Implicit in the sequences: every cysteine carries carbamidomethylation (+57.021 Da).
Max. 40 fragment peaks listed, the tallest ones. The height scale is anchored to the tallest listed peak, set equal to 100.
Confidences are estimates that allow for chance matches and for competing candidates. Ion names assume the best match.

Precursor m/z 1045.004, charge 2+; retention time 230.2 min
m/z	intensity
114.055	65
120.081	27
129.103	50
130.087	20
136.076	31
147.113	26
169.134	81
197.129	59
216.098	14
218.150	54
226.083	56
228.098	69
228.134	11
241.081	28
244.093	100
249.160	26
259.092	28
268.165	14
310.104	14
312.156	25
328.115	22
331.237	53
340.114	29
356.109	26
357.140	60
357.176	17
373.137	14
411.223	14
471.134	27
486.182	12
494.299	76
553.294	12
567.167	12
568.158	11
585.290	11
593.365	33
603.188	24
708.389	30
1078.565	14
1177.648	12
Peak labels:
114.06	b1
129.10	y1-H2O
130.09	y1-NH3
136.08	Imm-Y
147.11	y1
169.13	internal PV-CO
197.13	internal PV
216.10	internal NE-CO
218.15	y2
226.08	internal NE-H2O
228.10	b2
228.13	internal VQ
241.08	internal EE-H2O
244.09	internal NE
259.09	internal EE
312.16	internal DPV
328.12	internal DDP
331.24	y3
340.11	b3-NH3
357.14	b3
357.18	internal VQE
373.14	internal NEE
411.22	internal DPVV
486.18	b4
494.30	y4
553.29	internal PVVQE
593.37	y5
708.39	y6
1177.65	y10
Putative peptide: [+42.0106]-ANEEDDPVVQEIDVYLAK
Probability: 99%
Modifications: acetylation on the N-terminus
Explained intensity: 84%

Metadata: Taxonomy: Homo sapiens. Sample conditions: strain: primary human umbilical vein endothelial cells (HUVEC); material: cells; extract: nuclear protein fraction; treatment: untreated control; method: Q Exactive, data-dependent label-free. Peptides were generated by digestion with trypsin. Fragmentation type: HCD.